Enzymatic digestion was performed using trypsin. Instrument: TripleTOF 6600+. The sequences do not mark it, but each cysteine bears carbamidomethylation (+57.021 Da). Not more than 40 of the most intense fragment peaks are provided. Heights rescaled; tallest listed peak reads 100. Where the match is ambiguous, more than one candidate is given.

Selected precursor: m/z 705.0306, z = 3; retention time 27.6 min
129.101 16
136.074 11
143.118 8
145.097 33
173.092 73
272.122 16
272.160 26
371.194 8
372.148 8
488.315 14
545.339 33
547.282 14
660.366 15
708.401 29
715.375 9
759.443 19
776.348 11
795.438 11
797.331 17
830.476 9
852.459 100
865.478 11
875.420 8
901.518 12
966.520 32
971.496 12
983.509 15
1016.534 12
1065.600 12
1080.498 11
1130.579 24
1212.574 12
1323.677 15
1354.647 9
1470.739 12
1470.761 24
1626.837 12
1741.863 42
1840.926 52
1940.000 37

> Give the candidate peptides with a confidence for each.
#1 FKDGVIVAADNMGSYGSLLR (firm)

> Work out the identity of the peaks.
mz,ion
136.074,immonium Y
272.122,int. DGV
488.315,y4
545.339,y5
547.282,b5
660.366,b6
708.401,y6
759.443,b7
776.348,b15-17^2
795.438,y7
830.476,b8
852.459,y8
901.518,b9
983.509,y9
1016.534,b10
1080.498,y10-17
1130.579,b11
1212.574,y11
1354.647,y13

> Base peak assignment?
mz=852.459; ion=y8; description=the last 8 residues (GSYGSLLR), charge 1+

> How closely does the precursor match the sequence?
Error in ppm: +1.2 (calculated m/z 705.0297).

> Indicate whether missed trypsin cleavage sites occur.
Yes: after K2 (1 in all).

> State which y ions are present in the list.
y4, y5, y6, y7, y8, y9, y11 and y13.